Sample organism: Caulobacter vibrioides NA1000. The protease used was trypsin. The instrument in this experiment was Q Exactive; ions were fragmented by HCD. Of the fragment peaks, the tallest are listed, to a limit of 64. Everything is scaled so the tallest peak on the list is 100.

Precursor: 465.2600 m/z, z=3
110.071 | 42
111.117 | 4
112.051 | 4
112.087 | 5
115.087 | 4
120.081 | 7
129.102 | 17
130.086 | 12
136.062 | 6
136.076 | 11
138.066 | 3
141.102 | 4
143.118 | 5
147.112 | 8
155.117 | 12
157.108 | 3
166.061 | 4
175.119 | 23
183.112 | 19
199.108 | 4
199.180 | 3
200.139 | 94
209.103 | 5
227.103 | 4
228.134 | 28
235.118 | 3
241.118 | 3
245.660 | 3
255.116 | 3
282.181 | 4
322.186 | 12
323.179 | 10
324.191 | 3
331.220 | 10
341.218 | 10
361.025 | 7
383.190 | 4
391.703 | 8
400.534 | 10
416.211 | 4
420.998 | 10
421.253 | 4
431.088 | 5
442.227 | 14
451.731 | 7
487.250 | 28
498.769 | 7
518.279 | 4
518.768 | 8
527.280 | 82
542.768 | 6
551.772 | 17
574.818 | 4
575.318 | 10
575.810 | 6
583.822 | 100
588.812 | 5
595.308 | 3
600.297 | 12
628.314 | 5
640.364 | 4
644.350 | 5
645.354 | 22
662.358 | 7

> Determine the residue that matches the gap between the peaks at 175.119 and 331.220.
A gap of 156.101 fits arginine (R), residue mass 156.101.

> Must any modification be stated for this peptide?
No reportable modification.

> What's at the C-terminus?
R = arginine.

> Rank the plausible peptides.
NLLGITHGAGERR (firm)

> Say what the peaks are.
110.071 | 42 H immonium
111.117 | 4 unknown
112.051 | 4 unknown
112.087 | 5 R-NH3 immonium
115.087 | 4 unknown
120.081 | 7 unknown
129.102 | 17 unknown
130.086 | 12 unknown
136.062 | 6 unknown
136.076 | 11 unknown
138.066 | 3 unknown
141.102 | 4 unknown
143.118 | 5 unknown
147.112 | 8 unknown
155.117 | 12 unknown
157.108 | 3 y1-H2O
166.061 | 4 unknown
175.119 | 23 y1
183.112 | 19 unknown
199.108 | 4 unknown
199.180 | 3 unknown
200.139 | 94 a2
209.103 | 5 unknown
227.103 | 4 unknown
228.134 | 28 b2
235.118 | 3 unknown
241.118 | 3 unknown
245.660 | 3 unknown
255.116 | 3 unknown
282.181 | 4 unknown
322.186 | 12 unknown
323.179 | 10 unknown
324.191 | 3 b3-NH3
331.220 | 10 y2
341.218 | 10 b3
361.025 | 7 unknown
383.190 | 4 y7-NH3++
391.703 | 8 y7++
400.534 | 10 unknown
416.211 | 4 unknown
420.998 | 10 unknown
421.253 | 4 unknown
431.088 | 5 unknown
442.227 | 14 y8++
451.731 | 7 unknown
487.250 | 28 unknown
498.769 | 7 y9++
518.279 | 4 y10-H2O++
518.768 | 8 y10-NH3++
527.280 | 82 y10++
542.768 | 6 unknown
551.772 | 17 unknown
574.818 | 4 y11-H2O++
575.318 | 10 unknown
575.810 | 6 unknown
583.822 | 100 y11++
588.812 | 5 unknown
595.308 | 3 unknown
600.297 | 12 unknown
628.314 | 5 y6-NH3
640.364 | 4 y12++
644.350 | 5 unknown
645.354 | 22 unknown
662.358 | 7 unknown

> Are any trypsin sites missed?
The number of missed sites is 1: after R12.